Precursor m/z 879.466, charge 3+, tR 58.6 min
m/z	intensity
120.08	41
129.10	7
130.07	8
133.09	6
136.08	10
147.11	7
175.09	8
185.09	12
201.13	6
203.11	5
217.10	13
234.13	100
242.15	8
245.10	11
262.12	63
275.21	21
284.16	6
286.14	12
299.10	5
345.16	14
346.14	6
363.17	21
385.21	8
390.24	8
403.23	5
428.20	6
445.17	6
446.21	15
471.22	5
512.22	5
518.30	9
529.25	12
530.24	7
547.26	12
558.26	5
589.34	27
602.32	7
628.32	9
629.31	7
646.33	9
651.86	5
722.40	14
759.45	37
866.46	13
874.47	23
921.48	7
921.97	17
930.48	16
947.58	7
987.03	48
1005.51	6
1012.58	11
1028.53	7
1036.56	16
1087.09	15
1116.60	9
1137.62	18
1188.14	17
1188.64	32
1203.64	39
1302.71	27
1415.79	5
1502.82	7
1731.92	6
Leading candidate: NFTTTVLQNDSIVSEIN(deam)GIAQDKK
Probability: 0.99
Runners-up: none close
Modified residues: deamidation on N17; Chemical formula: C113H186N30O42; Explained intensity: 82%; Bond coverage: 19 of 23; Protein match: ATP-dependent zinc metalloprotease FtsH (ftsH, A0A4R9CGJ7); Neutral mass: 2635.376 Da; Order not shown by the fragments: N1-F2, N9-D10, E15-I16, G18-I19
Peak assignments:
120.08	41	imm(F)
129.10	7	y1-18
130.07	8	unknown
133.09	6	unknown
136.08	10	unknown
147.11	7	y1
175.09	8	unknown
185.09	12	internal TT-18
201.13	6	internal TV
203.11	5	internal TT
217.10	13	unknown
234.13	100	a2
242.15	8	internal LQ
245.10	11	b2-17
262.12	63	b2
275.21	21	y2
284.16	6	unknown
286.14	12	internal IN(deam)G
299.10	5	unknown
345.16	14	b3-18
346.14	6	b3-17
363.17	21	b3
385.21	8	unknown
390.24	8	y3
403.23	5	internal TTTV
428.20	6	unknown
445.17	6	internal QNDS
446.21	15	b4-18
471.22	5	internal LQND
512.22	5	unknown
518.30	9	y4
529.25	12	unknown
530.24	7	unknown
547.26	12	b5-18
558.26	5	unknown
589.34	27	y5
602.32	7	unknown
628.32	9	unknown
629.31	7	unknown
646.33	9	b6-18
651.86	5	y12^2
722.40	14	unknown
759.45	37	y7
866.46	13	y16^2
874.47	23	y8
921.48	7	y17-18^2
921.97	17	y17-17^2
930.48	16	y17^2
947.58	7	unknown
987.03	48	y18^2
1005.51	6	unknown
1012.58	11	unknown
1028.53	7	unknown
1036.56	16	y19^2
1087.09	15	y20^2
1116.60	9	y10
1137.62	18	y21^2
1188.14	17	y22^2
1188.64	32	y22^2 isotope
1203.64	39	y11
1302.71	27	y12
1415.79	5	y13
1502.82	7	y14
1731.92	6	unknown

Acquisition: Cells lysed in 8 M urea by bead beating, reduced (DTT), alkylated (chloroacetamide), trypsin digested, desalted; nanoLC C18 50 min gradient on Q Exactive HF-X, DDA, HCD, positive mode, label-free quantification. Experimental condition: material: bacterial cells; medium: meat simulation medium; time: exponential growth phase. Digest: trypsin. Fragmentation by HCD; spectra measured on Q Exactive HF-X.